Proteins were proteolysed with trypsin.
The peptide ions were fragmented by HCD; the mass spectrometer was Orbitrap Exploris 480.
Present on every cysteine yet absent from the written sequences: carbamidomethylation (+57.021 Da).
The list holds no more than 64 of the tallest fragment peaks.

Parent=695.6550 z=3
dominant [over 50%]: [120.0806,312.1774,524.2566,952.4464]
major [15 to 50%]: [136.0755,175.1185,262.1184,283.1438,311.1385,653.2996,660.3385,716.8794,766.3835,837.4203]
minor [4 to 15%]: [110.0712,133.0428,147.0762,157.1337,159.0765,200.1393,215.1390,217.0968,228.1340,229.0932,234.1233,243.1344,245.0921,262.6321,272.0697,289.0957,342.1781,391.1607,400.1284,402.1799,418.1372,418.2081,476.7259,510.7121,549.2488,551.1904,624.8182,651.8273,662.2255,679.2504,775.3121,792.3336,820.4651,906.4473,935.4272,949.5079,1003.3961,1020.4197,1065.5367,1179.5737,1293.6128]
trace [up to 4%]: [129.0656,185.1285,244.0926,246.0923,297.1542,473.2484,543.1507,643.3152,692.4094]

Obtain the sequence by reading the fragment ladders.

Precursor m/z = 695.6550, charge = 3+, neutral mass = 2083.943 Da.

y ions read from the C-terminal end; the starting point is water plus a proton (19.018):
y1 175.1185: +156.1007 = R
y2 312.1774: +137.0589 = H
y4 524.2566: +212.0792 = a gap (could be D + P, in either order)
y5 653.2996: +129.0430 = E
y6 766.3835: +113.0839 = L/I
y7 837.4203: +71.0368 = A
y8 952.4464: +115.0261 = tentatively D
y9 1065.5367: +113.0903 = L/I
y10 1179.5737: +114.0370 = N
y11 1293.6128: +114.0391 = N
MH+ minus the last y ion: 791.34 = an unread stretch

b series (read from the N-terminus; start 1.007, a proton):
b2 262.1184: +261.1111 = a gap (could be F + N, in either order)
b3 391.1607: +129.0423 = E
b4 551.1904: +160.0297 = C(+57.02)
b5 679.2504: +128.0600 = Q
b6 792.3336: +113.0832 = L/I
b8 1020.4197: +228.0861 = a gap (could be M + P, or N + N, in either order)

What the steps support is [261.1111 Da]ECQLNNL[115.0261 Da]ALE[212.0792 Da]HR; they leave the rest open. Any L could be I.

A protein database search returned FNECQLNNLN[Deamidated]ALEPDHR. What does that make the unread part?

261.1111: FN, 261.111 by calculation
115.0261: N[Deamidated], 115.027 by calculation
212.0792: PD, 212.080 by calculation
Total: 2083.938 Da calculated, 2083.943 Da from the precursor.

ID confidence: secure
Peak annotations: y1 at 175.1185, y2 at 312.1774, y4 at 524.2566, y4++ at 262.6321, y5 at 653.2996, y6 at 766.3835, y7 at 837.4203, y8 at 952.4464, y8++ at 476.7259, y9 at 1065.5367, y10 at 1179.5737, y11 at 1293.6128, b2 at 262.1184, b3 at 391.1607, b4 at 551.1904, b5 at 679.2504, b6 at 792.3336, b8 at 1020.4197, y8-NH3 at 935.4272, b2-NH3 at 245.0921, b5-NH3 at 662.2255, b6-NH3 at 775.3121, b8-NH3 at 1003.3961, a2 at 234.1233, int(AL-CO) at 157.1337, int(AL) at 185.1285, int(LN-CO) at 200.1393, int(LE-CO) at 215.1390, int(LN) at 228.1340, int(NN) at 229.0932, int(LE) at 243.1344, int(NE) at 244.0926, int(CQ) at 289.0957, int(LNN) at 342.1781, int(ECQ-H2O) at 400.1284, int(CQL) at 402.1799, int(ECQ) at 418.1372, imm. H at 110.0712, imm. F at 120.0806, imm. C(cam) at 133.0428